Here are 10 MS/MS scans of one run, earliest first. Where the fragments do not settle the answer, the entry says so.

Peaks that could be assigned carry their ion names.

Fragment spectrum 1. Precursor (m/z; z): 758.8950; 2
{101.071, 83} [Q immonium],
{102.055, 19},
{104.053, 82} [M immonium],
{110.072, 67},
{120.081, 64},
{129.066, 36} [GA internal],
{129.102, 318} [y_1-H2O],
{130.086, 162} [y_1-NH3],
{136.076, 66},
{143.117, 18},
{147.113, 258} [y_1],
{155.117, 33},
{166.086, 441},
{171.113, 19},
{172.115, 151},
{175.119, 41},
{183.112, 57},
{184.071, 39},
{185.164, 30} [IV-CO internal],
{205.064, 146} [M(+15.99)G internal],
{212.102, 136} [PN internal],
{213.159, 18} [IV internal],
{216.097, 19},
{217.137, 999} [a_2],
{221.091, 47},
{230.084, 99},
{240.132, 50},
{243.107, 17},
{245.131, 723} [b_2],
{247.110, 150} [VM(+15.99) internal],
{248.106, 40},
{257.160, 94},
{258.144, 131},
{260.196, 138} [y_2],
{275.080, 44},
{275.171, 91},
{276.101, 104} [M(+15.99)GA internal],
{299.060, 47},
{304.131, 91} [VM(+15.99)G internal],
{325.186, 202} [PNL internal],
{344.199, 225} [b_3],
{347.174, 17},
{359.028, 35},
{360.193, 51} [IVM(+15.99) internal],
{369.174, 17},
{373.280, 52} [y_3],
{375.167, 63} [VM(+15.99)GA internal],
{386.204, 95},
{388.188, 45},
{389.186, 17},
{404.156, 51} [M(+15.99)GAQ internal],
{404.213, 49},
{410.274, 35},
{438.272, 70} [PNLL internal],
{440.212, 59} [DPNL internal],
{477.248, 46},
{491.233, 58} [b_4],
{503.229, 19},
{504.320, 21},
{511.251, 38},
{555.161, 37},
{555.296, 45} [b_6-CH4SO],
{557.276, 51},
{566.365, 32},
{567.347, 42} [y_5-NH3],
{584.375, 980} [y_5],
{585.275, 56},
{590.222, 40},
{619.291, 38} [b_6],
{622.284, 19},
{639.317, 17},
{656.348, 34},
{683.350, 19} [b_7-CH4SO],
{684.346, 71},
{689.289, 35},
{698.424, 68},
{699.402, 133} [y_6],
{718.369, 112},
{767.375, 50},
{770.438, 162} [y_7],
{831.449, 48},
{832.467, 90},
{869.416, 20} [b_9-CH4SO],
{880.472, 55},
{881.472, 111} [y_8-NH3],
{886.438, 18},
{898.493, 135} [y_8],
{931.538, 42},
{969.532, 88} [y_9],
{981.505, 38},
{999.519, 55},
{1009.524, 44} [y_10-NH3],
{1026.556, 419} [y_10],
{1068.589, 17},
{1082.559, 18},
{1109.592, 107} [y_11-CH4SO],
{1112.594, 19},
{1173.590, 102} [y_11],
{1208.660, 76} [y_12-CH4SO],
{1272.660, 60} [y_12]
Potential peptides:
* MIVM(+15.99)GAQADPNLLK, moderate

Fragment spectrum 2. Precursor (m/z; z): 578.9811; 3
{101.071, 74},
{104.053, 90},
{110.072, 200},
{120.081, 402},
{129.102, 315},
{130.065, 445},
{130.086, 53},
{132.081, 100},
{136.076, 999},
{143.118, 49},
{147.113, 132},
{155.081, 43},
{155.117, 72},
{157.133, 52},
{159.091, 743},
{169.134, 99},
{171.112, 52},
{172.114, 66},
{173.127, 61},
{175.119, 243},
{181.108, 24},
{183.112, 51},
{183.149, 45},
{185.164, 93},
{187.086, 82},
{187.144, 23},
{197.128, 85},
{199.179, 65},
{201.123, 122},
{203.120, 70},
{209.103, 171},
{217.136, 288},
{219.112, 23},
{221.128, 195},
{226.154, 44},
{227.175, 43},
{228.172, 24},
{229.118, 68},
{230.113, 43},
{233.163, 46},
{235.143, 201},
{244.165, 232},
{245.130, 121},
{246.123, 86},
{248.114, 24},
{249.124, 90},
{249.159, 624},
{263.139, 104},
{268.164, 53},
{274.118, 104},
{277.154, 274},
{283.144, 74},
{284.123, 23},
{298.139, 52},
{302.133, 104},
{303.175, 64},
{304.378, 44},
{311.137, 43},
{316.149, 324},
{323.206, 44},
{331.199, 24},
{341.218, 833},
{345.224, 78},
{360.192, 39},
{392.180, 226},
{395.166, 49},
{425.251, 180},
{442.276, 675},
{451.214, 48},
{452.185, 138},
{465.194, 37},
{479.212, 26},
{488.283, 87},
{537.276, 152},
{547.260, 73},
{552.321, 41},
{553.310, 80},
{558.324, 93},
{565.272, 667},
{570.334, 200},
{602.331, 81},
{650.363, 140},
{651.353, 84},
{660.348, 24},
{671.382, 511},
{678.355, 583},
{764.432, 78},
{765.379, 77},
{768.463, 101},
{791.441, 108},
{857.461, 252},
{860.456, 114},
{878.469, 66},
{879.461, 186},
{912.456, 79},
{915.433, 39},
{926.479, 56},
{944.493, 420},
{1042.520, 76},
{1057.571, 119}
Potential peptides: no reliable match

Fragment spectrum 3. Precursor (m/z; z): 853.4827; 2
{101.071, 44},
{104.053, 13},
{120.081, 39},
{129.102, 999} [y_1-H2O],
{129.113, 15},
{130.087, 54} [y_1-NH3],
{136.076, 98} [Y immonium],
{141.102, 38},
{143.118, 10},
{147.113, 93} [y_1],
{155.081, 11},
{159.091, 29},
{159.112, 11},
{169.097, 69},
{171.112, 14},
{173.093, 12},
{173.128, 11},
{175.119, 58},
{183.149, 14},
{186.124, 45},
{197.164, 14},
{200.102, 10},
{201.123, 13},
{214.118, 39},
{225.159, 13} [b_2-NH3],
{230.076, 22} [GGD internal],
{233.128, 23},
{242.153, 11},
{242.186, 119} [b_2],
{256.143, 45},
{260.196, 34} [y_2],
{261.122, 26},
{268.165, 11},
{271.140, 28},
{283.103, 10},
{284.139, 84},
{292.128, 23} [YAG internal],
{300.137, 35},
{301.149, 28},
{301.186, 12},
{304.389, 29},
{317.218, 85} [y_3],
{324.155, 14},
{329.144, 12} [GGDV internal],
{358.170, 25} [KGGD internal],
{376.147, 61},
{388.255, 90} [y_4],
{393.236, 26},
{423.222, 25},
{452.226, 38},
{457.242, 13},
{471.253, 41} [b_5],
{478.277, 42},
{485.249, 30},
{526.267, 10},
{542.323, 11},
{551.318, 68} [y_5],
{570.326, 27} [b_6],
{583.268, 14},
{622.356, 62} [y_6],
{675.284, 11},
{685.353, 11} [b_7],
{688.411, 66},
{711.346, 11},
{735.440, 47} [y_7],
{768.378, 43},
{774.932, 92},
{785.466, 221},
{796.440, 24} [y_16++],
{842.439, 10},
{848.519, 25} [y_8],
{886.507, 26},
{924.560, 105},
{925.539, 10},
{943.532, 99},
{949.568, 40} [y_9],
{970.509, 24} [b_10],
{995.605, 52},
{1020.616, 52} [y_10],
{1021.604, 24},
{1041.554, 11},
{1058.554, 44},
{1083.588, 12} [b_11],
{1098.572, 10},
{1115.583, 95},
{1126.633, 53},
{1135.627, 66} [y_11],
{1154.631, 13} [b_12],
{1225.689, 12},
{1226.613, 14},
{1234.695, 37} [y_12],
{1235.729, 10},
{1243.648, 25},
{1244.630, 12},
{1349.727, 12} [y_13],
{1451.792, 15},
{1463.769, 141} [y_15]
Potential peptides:
* LKGGDVDATLLAYAGLK isolated at M+1, very high
Bond coverage: 15 of 16
Order not shown by the fragments: none

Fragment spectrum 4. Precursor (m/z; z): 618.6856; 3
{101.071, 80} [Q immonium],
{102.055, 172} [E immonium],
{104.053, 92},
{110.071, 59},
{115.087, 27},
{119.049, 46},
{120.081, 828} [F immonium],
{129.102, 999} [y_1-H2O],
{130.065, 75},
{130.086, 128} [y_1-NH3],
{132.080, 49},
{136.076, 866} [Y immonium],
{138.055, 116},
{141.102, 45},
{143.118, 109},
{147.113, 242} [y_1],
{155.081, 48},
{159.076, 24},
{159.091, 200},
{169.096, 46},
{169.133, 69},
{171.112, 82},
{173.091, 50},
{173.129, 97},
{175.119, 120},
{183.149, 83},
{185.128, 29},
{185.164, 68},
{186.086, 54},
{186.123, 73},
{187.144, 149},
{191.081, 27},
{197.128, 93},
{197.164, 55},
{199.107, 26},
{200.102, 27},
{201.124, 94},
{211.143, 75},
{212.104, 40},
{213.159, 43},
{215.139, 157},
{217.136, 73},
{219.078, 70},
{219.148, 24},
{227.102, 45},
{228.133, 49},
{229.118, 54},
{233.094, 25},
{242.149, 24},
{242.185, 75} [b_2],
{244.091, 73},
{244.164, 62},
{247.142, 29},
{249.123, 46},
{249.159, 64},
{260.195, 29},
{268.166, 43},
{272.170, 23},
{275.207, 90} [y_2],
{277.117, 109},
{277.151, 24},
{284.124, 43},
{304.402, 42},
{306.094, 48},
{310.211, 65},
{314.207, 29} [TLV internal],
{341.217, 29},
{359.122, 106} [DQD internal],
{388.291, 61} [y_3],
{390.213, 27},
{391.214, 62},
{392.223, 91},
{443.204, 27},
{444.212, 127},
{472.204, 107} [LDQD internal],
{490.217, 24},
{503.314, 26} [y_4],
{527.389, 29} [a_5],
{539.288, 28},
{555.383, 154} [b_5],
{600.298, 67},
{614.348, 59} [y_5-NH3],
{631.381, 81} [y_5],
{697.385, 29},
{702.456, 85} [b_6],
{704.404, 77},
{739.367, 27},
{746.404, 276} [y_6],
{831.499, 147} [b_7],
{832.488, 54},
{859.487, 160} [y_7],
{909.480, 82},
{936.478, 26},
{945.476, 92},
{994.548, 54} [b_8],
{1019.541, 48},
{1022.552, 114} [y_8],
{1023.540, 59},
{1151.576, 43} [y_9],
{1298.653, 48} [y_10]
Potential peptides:
* KLTLVFEYLDQDLKK isolated at M+1, very high
Bond coverage: 11 of 14
Order not shown by the fragments: K1-L2, T3-V5

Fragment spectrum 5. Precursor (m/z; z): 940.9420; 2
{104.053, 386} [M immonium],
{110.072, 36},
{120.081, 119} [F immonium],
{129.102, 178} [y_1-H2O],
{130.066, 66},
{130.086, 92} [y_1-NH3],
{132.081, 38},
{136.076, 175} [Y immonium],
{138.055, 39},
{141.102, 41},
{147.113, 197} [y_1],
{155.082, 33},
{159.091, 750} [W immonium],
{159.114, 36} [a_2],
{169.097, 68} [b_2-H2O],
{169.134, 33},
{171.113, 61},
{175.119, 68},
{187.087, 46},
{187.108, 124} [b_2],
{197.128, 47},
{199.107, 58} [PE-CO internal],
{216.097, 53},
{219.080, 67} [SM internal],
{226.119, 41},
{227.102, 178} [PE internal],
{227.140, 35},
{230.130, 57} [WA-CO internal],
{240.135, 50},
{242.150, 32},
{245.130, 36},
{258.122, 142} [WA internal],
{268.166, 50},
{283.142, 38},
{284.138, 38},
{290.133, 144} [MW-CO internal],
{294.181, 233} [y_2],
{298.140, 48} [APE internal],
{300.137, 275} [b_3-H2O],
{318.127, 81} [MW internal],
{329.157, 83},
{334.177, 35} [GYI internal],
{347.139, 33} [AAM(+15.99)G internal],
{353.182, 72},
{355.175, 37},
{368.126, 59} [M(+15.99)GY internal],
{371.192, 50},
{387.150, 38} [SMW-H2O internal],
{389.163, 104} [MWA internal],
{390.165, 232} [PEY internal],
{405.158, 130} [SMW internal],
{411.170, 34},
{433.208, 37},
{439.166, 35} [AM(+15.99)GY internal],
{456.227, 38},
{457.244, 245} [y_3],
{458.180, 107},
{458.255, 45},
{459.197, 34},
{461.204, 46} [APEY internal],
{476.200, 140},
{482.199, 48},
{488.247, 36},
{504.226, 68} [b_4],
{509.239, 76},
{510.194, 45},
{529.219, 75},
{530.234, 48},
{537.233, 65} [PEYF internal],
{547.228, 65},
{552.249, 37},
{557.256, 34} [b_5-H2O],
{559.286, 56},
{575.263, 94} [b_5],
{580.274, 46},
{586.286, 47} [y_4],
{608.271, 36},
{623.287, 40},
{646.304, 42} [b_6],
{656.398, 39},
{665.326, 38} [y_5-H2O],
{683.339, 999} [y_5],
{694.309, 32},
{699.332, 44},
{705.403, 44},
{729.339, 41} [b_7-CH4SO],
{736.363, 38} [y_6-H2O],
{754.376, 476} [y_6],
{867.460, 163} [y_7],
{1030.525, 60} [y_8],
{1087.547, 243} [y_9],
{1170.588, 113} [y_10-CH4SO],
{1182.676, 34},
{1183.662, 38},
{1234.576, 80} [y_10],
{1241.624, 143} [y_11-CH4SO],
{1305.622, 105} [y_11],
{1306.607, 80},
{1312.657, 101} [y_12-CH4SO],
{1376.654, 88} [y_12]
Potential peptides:
* VSMWAAM(+15.99)GYIAPEYFK isolated at M+1, very high
Bond coverage: 13 of 15
Order not shown by the fragments: V1-S2, M3-W4

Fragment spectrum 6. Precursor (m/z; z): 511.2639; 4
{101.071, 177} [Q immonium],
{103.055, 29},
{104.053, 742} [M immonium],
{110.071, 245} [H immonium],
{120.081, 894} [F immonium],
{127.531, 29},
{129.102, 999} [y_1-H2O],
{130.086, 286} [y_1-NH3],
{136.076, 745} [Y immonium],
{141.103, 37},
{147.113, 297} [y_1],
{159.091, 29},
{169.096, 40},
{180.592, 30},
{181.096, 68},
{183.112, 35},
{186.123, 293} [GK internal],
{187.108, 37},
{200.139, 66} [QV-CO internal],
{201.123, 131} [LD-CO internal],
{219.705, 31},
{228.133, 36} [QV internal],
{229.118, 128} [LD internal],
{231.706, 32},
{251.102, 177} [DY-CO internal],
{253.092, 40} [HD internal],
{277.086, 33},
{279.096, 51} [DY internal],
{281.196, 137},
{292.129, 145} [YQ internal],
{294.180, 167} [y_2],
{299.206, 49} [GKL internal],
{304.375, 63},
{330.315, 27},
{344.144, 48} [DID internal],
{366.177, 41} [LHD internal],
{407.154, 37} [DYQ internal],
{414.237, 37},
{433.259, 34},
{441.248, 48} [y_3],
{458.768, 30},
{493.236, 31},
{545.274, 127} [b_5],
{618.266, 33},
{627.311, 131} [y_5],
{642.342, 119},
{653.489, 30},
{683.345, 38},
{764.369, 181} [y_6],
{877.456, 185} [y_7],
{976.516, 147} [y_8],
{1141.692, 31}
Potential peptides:
* MGKLDIDYQVLHDAFFK isolated at M+2, very high
Bond coverage: 8 of 16
Order not shown by the fragments: M1-D5, I6-Q9, D13-A14

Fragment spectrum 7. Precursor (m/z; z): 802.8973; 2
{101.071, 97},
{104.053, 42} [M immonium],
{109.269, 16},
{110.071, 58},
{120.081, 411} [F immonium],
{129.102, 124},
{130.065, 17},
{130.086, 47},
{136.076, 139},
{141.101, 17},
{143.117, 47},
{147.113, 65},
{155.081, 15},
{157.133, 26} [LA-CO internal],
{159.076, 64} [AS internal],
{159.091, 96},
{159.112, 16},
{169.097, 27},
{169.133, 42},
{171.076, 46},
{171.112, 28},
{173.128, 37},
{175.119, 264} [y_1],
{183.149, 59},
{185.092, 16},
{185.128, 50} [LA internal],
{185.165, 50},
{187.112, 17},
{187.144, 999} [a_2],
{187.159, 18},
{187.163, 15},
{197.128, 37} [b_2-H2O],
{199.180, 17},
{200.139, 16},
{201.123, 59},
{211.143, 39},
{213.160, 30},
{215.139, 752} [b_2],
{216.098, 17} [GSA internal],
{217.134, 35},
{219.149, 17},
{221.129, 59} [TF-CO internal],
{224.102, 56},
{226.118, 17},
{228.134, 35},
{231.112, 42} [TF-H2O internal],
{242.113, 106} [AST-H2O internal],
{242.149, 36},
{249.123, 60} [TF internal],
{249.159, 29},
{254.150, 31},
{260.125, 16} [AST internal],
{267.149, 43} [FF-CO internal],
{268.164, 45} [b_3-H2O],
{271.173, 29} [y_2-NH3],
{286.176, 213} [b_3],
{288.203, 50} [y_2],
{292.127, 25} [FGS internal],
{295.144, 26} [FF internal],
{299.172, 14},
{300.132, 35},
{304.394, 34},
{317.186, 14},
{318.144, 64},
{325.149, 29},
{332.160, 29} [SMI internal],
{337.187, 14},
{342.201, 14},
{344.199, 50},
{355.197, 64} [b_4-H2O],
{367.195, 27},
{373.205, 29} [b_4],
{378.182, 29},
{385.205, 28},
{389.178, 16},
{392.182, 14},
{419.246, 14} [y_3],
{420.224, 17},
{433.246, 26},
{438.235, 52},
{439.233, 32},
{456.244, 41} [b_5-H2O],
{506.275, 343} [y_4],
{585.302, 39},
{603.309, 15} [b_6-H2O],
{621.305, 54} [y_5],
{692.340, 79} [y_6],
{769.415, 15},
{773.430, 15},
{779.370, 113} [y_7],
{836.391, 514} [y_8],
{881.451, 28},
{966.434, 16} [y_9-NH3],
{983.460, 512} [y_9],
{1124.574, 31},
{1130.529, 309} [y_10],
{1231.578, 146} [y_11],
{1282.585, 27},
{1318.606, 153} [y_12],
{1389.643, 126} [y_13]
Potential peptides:
* TLASTFFGSADSMIR isolated at M+1, very high
Bond coverage: 13 of 14
Order not shown by the fragments: T1-L2

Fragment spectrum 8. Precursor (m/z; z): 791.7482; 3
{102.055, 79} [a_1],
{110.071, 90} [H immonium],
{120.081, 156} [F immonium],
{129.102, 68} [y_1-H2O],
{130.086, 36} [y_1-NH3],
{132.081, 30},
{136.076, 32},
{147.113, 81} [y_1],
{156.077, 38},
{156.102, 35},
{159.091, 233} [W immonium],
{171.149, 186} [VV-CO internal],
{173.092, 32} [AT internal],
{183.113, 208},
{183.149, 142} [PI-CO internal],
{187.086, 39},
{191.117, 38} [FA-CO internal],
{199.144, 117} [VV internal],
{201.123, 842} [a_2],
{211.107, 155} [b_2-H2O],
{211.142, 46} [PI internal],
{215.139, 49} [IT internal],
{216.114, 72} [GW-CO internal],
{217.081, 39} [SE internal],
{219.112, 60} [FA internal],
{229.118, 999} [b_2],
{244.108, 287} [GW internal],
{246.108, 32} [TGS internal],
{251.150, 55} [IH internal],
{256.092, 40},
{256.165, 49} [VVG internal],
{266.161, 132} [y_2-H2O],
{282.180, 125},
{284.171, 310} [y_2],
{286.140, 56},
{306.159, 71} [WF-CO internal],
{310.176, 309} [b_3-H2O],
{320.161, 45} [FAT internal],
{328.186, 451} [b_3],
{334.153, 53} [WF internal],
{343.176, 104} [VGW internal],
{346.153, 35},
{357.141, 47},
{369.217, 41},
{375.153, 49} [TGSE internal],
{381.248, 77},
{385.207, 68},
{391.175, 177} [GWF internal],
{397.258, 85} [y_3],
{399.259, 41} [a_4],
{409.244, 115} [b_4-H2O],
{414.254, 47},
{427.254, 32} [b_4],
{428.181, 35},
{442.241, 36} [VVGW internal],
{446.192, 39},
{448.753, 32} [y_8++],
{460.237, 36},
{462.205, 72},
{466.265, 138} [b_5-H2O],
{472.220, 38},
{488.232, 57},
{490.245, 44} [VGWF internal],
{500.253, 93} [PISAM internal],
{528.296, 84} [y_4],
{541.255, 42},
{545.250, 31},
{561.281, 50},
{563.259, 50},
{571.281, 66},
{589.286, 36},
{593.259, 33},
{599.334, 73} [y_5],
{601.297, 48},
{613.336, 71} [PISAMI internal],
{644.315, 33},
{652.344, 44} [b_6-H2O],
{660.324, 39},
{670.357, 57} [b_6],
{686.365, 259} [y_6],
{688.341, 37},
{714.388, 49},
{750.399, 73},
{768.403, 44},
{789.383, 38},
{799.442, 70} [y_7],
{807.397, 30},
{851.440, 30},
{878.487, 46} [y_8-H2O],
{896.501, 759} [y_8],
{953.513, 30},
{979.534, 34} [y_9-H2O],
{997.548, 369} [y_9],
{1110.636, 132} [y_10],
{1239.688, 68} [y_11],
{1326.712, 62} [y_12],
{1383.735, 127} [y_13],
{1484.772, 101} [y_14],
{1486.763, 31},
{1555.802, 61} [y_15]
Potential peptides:
* EVVVGWFATGSEITPISAMIHK isolated at M+1, very high
Bond coverage: 19 of 21
Order not shown by the fragments: E1-V2, G5-W6

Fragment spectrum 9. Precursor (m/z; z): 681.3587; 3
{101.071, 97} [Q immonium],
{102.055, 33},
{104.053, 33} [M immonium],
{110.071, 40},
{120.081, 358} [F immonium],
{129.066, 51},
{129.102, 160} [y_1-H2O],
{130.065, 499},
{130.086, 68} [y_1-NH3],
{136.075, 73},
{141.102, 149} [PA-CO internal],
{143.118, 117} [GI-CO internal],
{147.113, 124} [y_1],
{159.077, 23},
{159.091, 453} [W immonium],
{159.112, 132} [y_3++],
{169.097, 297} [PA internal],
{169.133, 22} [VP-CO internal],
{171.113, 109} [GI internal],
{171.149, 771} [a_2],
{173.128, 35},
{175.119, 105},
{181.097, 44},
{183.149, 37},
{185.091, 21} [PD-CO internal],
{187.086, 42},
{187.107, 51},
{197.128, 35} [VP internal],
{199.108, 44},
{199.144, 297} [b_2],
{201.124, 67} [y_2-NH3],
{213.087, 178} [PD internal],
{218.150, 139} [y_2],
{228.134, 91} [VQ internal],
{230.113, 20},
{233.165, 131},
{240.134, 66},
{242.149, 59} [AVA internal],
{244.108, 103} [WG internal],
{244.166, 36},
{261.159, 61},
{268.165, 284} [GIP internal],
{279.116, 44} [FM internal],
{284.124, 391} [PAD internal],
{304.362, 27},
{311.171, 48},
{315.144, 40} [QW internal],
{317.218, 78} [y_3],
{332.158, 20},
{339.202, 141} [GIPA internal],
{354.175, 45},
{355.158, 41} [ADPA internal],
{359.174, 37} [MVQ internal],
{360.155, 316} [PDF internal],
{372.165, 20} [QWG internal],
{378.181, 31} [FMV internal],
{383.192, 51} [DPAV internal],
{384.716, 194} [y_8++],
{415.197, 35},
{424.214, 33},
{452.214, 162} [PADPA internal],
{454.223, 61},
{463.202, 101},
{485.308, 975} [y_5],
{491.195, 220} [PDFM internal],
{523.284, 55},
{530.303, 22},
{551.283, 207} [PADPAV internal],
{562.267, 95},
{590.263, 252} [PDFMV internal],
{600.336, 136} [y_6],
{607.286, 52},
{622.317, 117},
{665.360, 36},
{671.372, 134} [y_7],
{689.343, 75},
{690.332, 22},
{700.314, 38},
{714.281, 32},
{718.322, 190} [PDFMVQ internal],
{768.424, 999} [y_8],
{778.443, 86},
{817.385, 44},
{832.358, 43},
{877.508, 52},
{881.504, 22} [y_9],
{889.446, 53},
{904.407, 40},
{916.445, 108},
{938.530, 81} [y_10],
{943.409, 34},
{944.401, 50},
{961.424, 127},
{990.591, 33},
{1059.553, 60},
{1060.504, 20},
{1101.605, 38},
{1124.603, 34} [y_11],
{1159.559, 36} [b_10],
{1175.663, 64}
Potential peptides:
* VVPDFMVQWGIPADPAVAK isolated at M+2, very high
Bond coverage: 11 of 18
Order not shown by the fragments: P3-Q8, P15-A16

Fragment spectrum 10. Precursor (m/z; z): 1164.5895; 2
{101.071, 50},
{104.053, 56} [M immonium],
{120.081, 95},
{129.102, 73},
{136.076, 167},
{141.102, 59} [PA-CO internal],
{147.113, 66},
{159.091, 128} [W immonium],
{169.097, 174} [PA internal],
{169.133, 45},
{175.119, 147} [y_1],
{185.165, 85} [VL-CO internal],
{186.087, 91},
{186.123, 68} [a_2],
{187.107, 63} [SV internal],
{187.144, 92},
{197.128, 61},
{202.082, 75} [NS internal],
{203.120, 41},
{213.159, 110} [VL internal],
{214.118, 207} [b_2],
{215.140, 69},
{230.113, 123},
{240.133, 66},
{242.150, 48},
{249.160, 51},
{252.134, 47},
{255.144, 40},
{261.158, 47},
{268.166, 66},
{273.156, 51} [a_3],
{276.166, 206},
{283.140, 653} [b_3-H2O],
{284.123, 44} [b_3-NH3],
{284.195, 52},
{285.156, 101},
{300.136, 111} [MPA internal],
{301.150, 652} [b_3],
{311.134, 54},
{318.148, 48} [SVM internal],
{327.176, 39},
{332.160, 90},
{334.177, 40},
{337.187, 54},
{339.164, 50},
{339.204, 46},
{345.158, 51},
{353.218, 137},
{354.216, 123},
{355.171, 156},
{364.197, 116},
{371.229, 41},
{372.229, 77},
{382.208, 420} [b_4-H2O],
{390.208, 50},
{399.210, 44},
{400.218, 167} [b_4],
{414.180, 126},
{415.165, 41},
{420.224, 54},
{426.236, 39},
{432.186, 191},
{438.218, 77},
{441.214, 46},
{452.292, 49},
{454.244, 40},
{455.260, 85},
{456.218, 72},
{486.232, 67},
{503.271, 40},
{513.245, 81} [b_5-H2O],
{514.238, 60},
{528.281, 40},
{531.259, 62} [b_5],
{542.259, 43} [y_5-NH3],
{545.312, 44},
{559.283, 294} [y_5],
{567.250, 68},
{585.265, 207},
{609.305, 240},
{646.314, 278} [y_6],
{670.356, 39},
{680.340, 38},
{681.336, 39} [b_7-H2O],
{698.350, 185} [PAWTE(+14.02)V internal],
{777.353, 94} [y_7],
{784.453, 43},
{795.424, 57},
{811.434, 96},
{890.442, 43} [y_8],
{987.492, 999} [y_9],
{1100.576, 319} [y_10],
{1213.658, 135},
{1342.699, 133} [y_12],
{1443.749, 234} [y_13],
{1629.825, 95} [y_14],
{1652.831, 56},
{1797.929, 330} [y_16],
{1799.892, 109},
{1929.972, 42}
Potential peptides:
* VNSVMPAWTE(+14.02)VLPLMSPGE(+14.02)SR, moderate

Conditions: Sample source (organism): Prorocentrum donghaiense. The sample: material: cells (field phytoplankton); setting: coastal sea, dinoflagellate bloom area; extract: tryptic peptides, high-pH reversed-phase fraction. Protein digestion was performed with trypsin. The instrument in this experiment was Q Exactive HF; ions were fragmented by HCD.